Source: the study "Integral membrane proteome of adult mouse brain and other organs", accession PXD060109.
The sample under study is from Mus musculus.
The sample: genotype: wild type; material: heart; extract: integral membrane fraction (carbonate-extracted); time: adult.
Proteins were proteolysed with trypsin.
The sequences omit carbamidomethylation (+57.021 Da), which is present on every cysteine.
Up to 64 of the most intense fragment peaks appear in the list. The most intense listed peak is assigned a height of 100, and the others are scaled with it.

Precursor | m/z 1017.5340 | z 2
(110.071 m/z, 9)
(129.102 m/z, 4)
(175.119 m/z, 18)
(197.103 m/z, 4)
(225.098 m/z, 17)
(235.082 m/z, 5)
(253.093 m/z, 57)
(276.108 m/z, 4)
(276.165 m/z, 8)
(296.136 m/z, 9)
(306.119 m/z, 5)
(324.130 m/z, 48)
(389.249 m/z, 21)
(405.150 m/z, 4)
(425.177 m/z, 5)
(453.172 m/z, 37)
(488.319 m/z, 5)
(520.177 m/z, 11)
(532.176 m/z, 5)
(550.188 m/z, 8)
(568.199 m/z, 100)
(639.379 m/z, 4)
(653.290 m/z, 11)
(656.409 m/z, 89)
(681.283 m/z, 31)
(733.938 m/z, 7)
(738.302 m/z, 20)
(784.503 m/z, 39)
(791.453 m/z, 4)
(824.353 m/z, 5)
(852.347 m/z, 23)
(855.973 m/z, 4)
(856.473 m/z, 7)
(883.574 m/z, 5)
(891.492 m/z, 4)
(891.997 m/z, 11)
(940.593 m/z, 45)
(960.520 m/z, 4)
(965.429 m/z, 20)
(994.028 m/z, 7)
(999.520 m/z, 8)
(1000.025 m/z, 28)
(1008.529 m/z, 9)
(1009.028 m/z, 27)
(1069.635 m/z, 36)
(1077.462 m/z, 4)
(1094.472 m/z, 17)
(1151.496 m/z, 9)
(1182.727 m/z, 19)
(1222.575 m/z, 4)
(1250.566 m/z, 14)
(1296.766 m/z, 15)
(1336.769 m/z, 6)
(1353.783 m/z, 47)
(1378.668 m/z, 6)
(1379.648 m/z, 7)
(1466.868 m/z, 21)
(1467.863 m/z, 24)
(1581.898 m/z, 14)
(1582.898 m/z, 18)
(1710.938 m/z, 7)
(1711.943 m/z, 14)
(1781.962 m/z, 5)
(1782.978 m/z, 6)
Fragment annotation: imm H 110.07, y1 175.12, a2 225.10, b2-18 235.08, b2 253.09, y2 276.17, a3 296.14, b3-18 306.12, b3 324.13, y3 389.25, a4 425.18, b4 453.17, y4 488.32, b5-18 550.19, b5 568.20, y6-17 639.38, a6 653.29, y6 656.41, b6 681.28, y14^2+ 733.94, b7 738.30, y7 784.50, y15^2+ 791.45, a8 824.35, b8 852.35, y16^2+ 855.97, y16^2+ 13C 856.47, y8 883.57, y17^2+ 891.49, y9 940.59, b9 965.43, precursor-18^2+ 1008.53, precursor-17^2+ 1009.03, y10 1069.64, b10 1094.47, b11 1151.50, y11 1182.73, a12 1222.58, b12 1250.57, y12 1296.77, y13 1353.78, b13 1378.67, y14 1466.87, y14 13C 1467.86, y15 1581.90, y15 13C 1582.90, y16 1710.94, y17 1781.96, y17 13C 1782.98
Rank 1: [Formyl]-SHAEDLGNLEGVKPAVLTR (confidence 80%); else S[Formyl]HAEDLGNLEGVKPAVLTR (confidence 10%)
Too few site-determining ions to place the modification firmly.
Organism: Mus musculus; Neutral mass: 2033.053 Da